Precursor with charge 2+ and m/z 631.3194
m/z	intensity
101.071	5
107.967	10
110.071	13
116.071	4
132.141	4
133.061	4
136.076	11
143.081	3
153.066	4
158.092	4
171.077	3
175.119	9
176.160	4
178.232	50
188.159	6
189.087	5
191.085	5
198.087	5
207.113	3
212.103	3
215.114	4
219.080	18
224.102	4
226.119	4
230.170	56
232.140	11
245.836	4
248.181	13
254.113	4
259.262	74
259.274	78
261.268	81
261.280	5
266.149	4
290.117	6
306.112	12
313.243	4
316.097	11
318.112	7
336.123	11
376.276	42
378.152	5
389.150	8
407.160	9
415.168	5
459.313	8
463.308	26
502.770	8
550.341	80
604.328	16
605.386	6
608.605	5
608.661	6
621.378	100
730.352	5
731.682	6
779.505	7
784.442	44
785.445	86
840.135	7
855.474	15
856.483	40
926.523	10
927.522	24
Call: TSM(ox)AAYASSK(tmt) (high, 99%)
Formula: C50[13C]4H89N12[15N]O19S
Calculated mass: 1260.6223 Da
Cleavages seen: 8 of 9
Protein's organism: Bacillus subtilis
Order not fixed by the main ion series: T1-S2
Fragment ions:
621.378	y4
550.341	y3
230.170	intact tag
784.442	y5
376.276	y1
463.308	y2
855.474	y6
306.112	internal SM(ox)A
336.123	b3
136.076	imm(Y)
926.523	y7
407.160	b4
389.150	b4-H2O
318.112	b3-H2O
290.117	internal M(ox)AA
189.087	b2
171.077	b2-H2O

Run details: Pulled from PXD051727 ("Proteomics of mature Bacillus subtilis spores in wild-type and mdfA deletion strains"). The biological source of the sample is Bacillus subtilis PY79. Experimental condition: strain: PY79; material: mature spores; extract: high pH reversed-phase peptide fraction; fraction: 2. Digestion: trypsin. Source instrument: Orbitrap Fusion.